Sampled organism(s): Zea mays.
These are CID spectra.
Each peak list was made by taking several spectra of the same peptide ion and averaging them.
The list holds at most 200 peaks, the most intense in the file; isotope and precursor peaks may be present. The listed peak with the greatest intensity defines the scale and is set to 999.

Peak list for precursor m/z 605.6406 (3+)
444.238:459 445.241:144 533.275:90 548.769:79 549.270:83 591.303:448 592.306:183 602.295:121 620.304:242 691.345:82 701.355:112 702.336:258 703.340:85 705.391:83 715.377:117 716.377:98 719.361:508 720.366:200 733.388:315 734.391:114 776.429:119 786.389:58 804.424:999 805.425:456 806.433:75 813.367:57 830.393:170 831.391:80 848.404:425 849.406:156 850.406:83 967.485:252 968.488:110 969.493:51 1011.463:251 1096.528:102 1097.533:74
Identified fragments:
444.238	y4
591.303	y5
719.361	y6
848.404	y7
1011.463	y8
533.275	b5
620.304	b6
733.388	b7
804.424	b8
967.485	b9
1096.528	b10
548.769	b10^2
701.355	y6-H2O
702.336	y6-NH3
830.393	y7-H2O
602.295	b6-H2O
715.377	b7-H2O
592.306	a6
705.391	a7
776.429	a8
445.241	y4 isotope
549.270	b10^2 isotope
703.340	y6-NH3 isotope
716.377	b7-H2O isotope
720.366	y6 isotope
734.391	b7 isotope
805.425	b8 isotope
806.433	b8 2nd isotope
831.391	y7-H2O isotope
849.406	y7 isotope
850.406	y7 2nd isotope
968.488	b9 isotope
969.493	b9 2nd isotope
1097.533	b10 isotope
Top hit: LGHPQSLAYEQFPEAK
Estimated probability: 0.99
Chemical formula: C83H123N21O25 | Backbone bonds with an ion: 8 of 15